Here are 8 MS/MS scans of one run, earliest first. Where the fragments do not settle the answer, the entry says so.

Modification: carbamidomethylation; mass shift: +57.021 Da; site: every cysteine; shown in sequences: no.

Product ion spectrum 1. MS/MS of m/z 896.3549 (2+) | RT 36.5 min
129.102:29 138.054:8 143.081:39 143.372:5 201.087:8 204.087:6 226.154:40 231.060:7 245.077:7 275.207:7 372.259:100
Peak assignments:
- 275.21: y2+
- 372.26: y3+
- 143.08: b2+
- 129.10: y1-H2O+
- 201.09: int AE
- 226.15: int PK
- 231.06: int DD
- 245.08: int ED
Ranked matches:
1. AAEDDDDDEDDVDPKK | 60%

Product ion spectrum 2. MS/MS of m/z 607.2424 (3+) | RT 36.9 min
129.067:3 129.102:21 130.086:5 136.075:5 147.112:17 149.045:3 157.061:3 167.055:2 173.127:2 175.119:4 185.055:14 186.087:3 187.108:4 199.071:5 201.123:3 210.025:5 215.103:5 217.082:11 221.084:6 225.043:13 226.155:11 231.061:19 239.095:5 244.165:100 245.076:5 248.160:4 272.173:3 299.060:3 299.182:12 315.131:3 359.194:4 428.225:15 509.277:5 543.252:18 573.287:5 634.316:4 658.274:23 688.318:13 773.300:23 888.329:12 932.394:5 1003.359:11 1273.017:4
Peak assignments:
- 147.11: y1+
- 244.17: y2+
- 359.19: y3+
- 573.29: y5+
- 688.32: y6+
- 932.39: y8+
- 299.18: b3+
- 428.23: b4+
- 543.25: b5+
- 658.27: b6+
- 773.30: b7+
- 888.33: b8+
- 1003.36: b9+
- 129.10: y1-H2O+
- 130.09: y1-NH3+
- 226.16: y2-H2O+
- 187.11: int DV-CO
- 215.10: int DV
- 217.08: int ED-CO
- 231.06: int DD
- 245.08: int ED
Ranked matches:
1. RAAEDDDDDEDDVDPK | 99%

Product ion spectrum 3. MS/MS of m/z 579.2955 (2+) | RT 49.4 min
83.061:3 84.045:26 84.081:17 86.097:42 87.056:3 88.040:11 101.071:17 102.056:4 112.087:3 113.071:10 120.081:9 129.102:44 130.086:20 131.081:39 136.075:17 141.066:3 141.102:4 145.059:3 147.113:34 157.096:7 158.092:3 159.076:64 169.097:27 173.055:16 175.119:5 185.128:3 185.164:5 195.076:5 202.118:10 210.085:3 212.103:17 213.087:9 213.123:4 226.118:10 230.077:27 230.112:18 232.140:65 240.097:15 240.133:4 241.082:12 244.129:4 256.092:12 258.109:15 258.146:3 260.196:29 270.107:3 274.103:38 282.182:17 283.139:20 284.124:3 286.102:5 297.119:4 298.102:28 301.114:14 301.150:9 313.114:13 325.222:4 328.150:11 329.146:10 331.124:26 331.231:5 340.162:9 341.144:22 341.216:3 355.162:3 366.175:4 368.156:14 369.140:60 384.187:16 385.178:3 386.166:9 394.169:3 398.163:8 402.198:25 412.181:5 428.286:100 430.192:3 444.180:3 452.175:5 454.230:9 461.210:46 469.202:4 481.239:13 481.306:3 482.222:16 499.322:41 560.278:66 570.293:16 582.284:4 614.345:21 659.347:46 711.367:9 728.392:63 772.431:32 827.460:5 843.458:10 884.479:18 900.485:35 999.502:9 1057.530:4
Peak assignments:
- 175.12: y1+
- 232.14: y2+
- 461.21: y5+
- 560.28: y6+
- 659.35: y7+
- 772.43: y8+
- 900.49: y10+
- 258.11: b2+
- 386.17: b4+
- 158.09: y1-NH3+
- 444.18: y5-NH3+
- 240.10: b2-H2O+
- 241.08: b2-NH3+
- 297.12: b3-H2O+
- 298.10: b3-NH3+
- 368.16: b4-H2O+
- 369.14: b4-NH3+
- 481.24: b5-H2O+
- 482.22: b5-NH3+
- 101.07: a1+
- 230.11: a2+
- 570.29: parent-H2O++
- 230.08: int GGD
- 329.15: int VGGD
- 341.22: int GALV
- 84.05: immonium E-H2O
- 86.10: immonium L/I
- 88.04: immonium D
- 102.06: immonium E
- 112.09: immonium R-NH3
Ranked matches:
1. QEGALVVGGDGR | 90%

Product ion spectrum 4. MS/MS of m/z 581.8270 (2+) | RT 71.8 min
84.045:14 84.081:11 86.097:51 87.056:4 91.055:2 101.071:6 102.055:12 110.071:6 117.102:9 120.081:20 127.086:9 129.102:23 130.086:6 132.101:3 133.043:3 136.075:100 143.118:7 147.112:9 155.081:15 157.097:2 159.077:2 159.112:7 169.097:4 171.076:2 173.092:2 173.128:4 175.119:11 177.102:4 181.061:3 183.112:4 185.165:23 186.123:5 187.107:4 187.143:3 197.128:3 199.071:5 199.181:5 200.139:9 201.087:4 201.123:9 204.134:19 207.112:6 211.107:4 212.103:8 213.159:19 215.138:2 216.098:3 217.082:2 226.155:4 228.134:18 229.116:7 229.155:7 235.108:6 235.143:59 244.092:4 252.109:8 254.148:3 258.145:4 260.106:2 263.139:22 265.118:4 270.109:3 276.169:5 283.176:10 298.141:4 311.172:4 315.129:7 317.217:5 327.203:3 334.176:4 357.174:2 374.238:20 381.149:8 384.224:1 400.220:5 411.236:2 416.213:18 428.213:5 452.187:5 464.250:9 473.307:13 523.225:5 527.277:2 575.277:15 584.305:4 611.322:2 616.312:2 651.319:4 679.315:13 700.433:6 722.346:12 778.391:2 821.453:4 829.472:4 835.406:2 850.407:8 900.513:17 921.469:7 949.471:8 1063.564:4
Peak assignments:
- 147.11: y1+
- 204.13: y2+
- 317.22: y3+
- 374.24: y4+
- 473.31: y5+
- 700.43: y7+
- 829.47: y8+
- 900.51: y9+
- 263.14: b2+
- 334.18: b3+
- 129.10: y1-H2O+
- 130.09: y1-NH3+
- 186.12: y2-H2O+
- 187.11: y2-NH3+
- 235.14: a2+
- 228.13: int GIG
- 315.13: int AEN
- 327.20: int NIV
- 357.17: int ENI
- 384.22: int NIVG
- 428.21: int AENI
- 84.05: immonium E-H2O
- 84.08: immonium K-NH3
- 86.10: immonium L/I
- 87.06: immonium N
- 102.06: immonium E
- 136.08: immonium Y
Ranked matches:
1. VYAENIVGIGK | 99%

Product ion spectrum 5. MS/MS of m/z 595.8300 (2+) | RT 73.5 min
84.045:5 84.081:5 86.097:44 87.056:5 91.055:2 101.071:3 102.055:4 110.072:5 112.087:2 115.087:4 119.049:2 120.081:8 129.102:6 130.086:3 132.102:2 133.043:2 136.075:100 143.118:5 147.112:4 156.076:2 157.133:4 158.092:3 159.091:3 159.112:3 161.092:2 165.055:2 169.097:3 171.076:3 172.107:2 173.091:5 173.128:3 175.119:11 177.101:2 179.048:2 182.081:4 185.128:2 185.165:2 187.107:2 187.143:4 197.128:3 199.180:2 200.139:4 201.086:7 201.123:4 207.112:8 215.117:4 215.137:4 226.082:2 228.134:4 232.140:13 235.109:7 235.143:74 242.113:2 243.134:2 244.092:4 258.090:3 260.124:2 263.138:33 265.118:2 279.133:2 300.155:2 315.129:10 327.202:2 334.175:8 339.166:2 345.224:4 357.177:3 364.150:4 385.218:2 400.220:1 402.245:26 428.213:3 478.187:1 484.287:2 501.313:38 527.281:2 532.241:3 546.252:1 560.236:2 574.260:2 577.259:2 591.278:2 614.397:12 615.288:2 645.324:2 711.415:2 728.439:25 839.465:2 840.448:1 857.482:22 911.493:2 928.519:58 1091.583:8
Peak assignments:
- 175.12: y1+
- 232.14: y2+
- 345.22: y3+
- 402.25: y4+
- 501.31: y5+
- 614.40: y6+
- 728.44: y7+
- 857.48: y8+
- 928.52: y9+
- 1091.58: y10+
- 263.14: b2+
- 334.18: b3+
- 577.26: b5+
- 158.09: y1-NH3+
- 385.22: y4-NH3+
- 484.29: y5-NH3+
- 711.42: y7-NH3+
- 839.47: y8-H2O+
- 840.45: y8-NH3+
- 911.49: y9-NH3+
- 560.24: b5-NH3+
- 235.14: a2+
- 173.09: int AE-CO
- 200.14: int NI-CO
- 201.09: int AE
- 207.11: int YA-CO
- 226.08: int EN-H2O
- 228.13: int NI
- 235.11: int YA
- 244.09: int EN
- 315.13: int AEN
- 327.20: int NIV
- 339.17: int ENI-H2O
- 357.18: int ENI
- 364.15: int YAE
- 428.21: int AENI
- 84.05: immonium E-H2O
- 86.10: immonium L/I
- 87.06: immonium N
- 102.06: immonium E
- 112.09: immonium R-NH3
- 136.08: immonium Y
Ranked matches:
1. VYAENIVGIGR | 99%

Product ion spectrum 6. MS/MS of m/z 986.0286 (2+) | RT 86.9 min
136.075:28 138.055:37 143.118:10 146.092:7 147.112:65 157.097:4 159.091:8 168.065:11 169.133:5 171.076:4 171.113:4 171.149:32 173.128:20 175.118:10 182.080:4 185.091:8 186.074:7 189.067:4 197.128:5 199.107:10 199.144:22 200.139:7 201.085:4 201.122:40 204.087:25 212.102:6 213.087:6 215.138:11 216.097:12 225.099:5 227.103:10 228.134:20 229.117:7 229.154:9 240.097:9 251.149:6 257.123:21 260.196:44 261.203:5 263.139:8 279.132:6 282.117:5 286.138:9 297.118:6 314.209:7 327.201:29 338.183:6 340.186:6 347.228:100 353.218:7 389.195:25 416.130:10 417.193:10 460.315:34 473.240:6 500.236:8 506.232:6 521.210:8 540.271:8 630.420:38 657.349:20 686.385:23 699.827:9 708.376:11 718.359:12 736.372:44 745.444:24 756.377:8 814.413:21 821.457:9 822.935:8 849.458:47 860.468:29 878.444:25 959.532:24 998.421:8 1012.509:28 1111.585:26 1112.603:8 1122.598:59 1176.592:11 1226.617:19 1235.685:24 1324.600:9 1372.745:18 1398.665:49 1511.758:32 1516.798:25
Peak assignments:
- 147.11: y1+
- 260.20: y2+
- 347.23: y3+
- 460.32: y4+
- 630.42: y6+
- 745.44: y7+
- 860.47: y8+
- 959.53: y9+
- 1122.60: y10+
- 1235.69: y11+
- 1372.75: y12+
- 1516.80: y14+
- 822.94: y15++
- 199.14: b2+
- 327.20: b3+
- 736.37: b7+
- 849.46: b8+
- 1012.51: b9+
- 1111.59: b10+
- 1226.62: b11+
- 1398.67: b13+
- 699.83: b13++
- 1511.76: b14+
- 756.38: b14++
- 814.41: y15-NH3++
- 878.44: y16-NH3++
- 718.36: b7-H2O+
- 1324.60: b12-NH3+
- 171.15: a2+
- 708.38: a7+
- 821.46: a8+
- 143.12: int GL-CO
- 171.11: int GL
- 173.13: int IS-CO
- 200.14: int VQ-CO
- 201.12: int IS
- 225.10: int SH
- 228.13: int VQ
- 251.15: int HI
- 257.12: int QQ
- 263.14: int YV
- 282.12: int GSH
- 286.14: int DGL
- 314.21: int LIS
- 338.18: int SHI
- 136.08: immonium Y
Ranked matches:
1. VVQQGSHIYVDDGLISLK | 99%

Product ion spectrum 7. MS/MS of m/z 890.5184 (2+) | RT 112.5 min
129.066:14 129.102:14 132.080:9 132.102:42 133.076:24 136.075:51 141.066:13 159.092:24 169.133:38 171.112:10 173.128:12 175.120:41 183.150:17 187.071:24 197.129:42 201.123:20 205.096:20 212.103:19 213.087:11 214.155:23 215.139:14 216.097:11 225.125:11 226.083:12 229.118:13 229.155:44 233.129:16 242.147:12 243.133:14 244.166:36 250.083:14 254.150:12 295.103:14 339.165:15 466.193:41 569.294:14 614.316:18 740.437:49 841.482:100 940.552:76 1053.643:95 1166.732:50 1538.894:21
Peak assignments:
- 175.12: y1+
- 740.44: y7+
- 841.48: y8+
- 940.55: y9+
- 1053.64: y10+
- 1166.73: y11+
- 1538.89: y15+
- 242.15: b2+
- 614.32: b6+
- 225.13: b2-NH3+
- 339.17: b3-H2O+
- 214.16: a2+
- 171.11: int GL
- 173.13: int VT-CO
- 201.12: int VT
- 229.12: int LD
Ranked matches:
1. QLDSGLLLVTGPLAINR | 90%

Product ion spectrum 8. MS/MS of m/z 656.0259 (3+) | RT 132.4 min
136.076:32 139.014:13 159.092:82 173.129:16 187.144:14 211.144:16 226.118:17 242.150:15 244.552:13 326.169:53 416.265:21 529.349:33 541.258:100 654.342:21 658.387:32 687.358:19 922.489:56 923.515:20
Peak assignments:
- 416.27: y3+
- 529.35: y4+
- 658.39: y5+
- 922.49: y7+
- 136.08: immonium Y
Ranked matches:
1. SSPQFAVTLLTYELLQR | 90%

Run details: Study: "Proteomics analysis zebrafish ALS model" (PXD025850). Material from Danio rerio was analysed. The sample: material: whole larvae; time: 6 days post fertilization. Peptides were produced with trypsin as the protease. The instrument in this experiment was Q Exactive.